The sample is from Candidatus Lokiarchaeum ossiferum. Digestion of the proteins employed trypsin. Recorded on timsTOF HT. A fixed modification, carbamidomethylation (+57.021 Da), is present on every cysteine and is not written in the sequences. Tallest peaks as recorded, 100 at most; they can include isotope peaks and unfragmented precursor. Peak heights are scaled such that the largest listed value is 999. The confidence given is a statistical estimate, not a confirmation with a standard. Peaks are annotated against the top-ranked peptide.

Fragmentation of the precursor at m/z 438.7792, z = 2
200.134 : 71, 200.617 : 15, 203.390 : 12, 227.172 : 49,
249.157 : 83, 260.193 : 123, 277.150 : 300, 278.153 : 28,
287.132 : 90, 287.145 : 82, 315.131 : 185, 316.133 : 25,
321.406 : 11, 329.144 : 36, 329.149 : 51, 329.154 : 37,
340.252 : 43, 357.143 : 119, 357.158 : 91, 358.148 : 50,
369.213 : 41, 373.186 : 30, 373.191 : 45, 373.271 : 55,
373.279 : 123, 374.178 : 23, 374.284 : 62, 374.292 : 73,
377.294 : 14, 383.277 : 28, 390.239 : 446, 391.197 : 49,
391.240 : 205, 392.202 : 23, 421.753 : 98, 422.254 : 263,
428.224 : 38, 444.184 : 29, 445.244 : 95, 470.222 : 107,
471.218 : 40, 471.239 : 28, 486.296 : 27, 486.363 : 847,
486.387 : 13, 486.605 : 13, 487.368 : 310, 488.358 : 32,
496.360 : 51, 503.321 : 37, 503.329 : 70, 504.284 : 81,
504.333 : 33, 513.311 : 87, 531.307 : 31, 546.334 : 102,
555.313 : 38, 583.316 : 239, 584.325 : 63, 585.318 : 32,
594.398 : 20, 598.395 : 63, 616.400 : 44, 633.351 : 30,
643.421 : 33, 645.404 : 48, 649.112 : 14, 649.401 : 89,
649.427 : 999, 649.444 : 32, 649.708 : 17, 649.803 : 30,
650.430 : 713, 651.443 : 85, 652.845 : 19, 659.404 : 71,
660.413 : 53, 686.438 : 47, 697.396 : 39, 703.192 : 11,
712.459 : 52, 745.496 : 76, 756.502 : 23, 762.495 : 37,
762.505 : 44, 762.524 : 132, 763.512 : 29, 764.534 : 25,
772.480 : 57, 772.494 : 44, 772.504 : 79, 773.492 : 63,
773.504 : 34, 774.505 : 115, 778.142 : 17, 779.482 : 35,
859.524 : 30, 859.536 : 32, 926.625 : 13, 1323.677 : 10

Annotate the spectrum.
m/z 260.193: y2 +LK
m/z 373.279: y3 +L
m/z 486.363: y4 +L
m/z 649.427: y5 +Y
m/z 762.505: y6 +L
m/z 391.197: b3 +NLY
m/z 504.284: b4 +L
m/z 745.496: y6-17
m/z 373.186: b3-18
m/z 390.239: internal LYL
m/z 503.321: internal LYLL
m/z 374.284: y3 M+1
m/z 391.240: internal LYL M+1
m/z 392.202: b3 M+1
m/z 487.368: y4 M+1
m/z 763.512: y6 M+1

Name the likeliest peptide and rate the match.
NLYLLLK (prob. 95%)

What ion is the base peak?
The peak at m/z 649.427 is assigned to y5, which represents the last 5 residues (YLLLK), charge 1+.